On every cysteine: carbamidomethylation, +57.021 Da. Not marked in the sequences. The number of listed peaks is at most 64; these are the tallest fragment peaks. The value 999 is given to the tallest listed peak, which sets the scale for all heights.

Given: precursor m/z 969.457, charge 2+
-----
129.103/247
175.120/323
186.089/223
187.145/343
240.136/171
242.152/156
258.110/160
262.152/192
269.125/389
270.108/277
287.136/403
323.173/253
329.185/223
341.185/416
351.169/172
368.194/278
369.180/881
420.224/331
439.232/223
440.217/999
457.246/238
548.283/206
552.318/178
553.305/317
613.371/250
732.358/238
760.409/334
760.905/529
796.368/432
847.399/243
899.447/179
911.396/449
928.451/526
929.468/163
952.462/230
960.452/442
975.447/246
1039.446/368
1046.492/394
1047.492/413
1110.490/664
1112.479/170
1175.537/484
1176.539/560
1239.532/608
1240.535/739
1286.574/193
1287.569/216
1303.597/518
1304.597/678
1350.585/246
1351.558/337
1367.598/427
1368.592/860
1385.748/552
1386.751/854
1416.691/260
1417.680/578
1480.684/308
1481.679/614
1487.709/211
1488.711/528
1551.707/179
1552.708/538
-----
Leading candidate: QGTVALQEAQDTM[+15.9949]QGTSR at M+1 (leaning, 75%); else QGTVALQ[+0.9840]EAQDTM[+15.9949]QGTSR (doubtful, 15%)
The extra dalton could be deamidation or an isotope peak.
Ion assignments (best match):
b5-NH3 440.217
b4-NH3 369.180
y12 13C 1368.592
y11 13C 1240.535
y12-CH4SO 13C 1304.597
y10 1110.490
y13 13C 1481.679
y11 1239.532
y11-CH4SO 13C 1176.539
y14 13C 1552.708
y12-CH4SO 1303.597
y11-CH4SO 1175.537
y8 911.396
prec-NH3^2 960.452
y7 796.368
y12 1367.598
y10-CH4SO 13C 1047.492
b3 287.136
y10-CH4SO 1046.492
b3-H2O 269.125
y9 1039.446
y4 420.224
y1 175.120
b6-NH3 553.305
y13 1480.684
b4-H2O 368.194
b3-NH3 270.108
y12-NH3 1350.585
y8-CH4SO 847.399
b5 457.246
b2 186.089
int(GTVA) 329.185
b5-H2O 439.232
y5 548.283
y2 262.152
y14 1551.707
b6-H2O 552.318

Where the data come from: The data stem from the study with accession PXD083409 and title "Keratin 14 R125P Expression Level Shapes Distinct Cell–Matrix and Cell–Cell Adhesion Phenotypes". Species: Homo sapiens. Recorded for this sample: material: integrin adhesion complexes from keratinocytes; time: 72 h culture; extract: DTBP-crosslinked integrin adhesion complex isolation, in-gel trypsin digestion. Digested with trypsin. The mass spectrometer used for acquisition was Q Exactive HF.